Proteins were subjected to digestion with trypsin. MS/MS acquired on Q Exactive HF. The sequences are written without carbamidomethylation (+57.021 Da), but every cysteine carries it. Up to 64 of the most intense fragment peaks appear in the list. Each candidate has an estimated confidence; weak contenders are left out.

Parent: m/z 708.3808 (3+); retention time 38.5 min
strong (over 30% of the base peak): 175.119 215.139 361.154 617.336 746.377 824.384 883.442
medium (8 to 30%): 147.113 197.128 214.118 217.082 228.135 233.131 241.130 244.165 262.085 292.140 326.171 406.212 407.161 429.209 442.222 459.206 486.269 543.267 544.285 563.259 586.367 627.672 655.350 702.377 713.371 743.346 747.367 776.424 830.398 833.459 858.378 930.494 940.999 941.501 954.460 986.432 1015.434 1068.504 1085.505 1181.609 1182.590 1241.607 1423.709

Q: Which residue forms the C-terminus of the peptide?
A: Arginine, written R.

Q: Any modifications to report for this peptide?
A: The answer is no.

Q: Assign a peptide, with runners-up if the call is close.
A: EITDLKNKLNAHESQLNR
Probability: 99%

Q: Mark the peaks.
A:
215.139: a2
175.119: y1
746.377: y6
617.336: y5
883.442: y7
1068.504: y9
776.424: y13++
228.135: internal LN
442.222: y7++
1181.609: y10
627.672: y16+++
217.082: internal TD
940.999: y16++
954.460: y8
326.171: b3-H2O
655.350: y11++
459.206: b4
702.377: p-H2O+++